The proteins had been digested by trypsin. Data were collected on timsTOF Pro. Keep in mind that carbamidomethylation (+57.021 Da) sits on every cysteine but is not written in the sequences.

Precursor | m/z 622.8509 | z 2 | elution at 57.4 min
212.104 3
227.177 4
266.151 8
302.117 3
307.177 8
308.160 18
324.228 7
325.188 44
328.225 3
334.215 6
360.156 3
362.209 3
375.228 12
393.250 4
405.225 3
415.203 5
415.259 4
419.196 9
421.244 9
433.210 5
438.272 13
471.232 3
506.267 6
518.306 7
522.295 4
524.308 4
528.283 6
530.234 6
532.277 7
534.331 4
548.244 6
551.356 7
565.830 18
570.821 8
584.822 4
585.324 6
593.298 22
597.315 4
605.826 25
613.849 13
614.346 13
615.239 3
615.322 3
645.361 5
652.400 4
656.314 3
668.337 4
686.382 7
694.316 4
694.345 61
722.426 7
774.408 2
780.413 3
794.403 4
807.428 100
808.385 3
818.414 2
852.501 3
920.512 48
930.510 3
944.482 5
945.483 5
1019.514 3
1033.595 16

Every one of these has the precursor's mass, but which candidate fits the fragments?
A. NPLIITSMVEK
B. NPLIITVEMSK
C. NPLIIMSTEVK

Option A. Matches among the b and y ions: 13 for A, 11 for B and 10 for C.

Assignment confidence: confident, 99%
Fragment matches: 375.228 (y3), 506.267 (y4), 593.298 (y5), 694.345 (y6), 807.428 (y7), 920.512 (y8), 1033.595 (y9), 565.830 (y10^2+), 212.104 (b2), 325.188 (b3), 438.272 (b4), 551.356 (b5), 652.400 (b6), 307.177 (b3-18), 308.160 (b3-17), 421.244 (b4-17), 534.331 (b5-17), 613.849 (precursor-18^2+), 227.177 (internal LI), 324.228 (internal PLI), 328.225 (internal IIT), 415.259 (internal IITS), 419.196 (internal TSMV), 433.210 (internal ITSM), 614.346 (precursor-18^2+ iso1)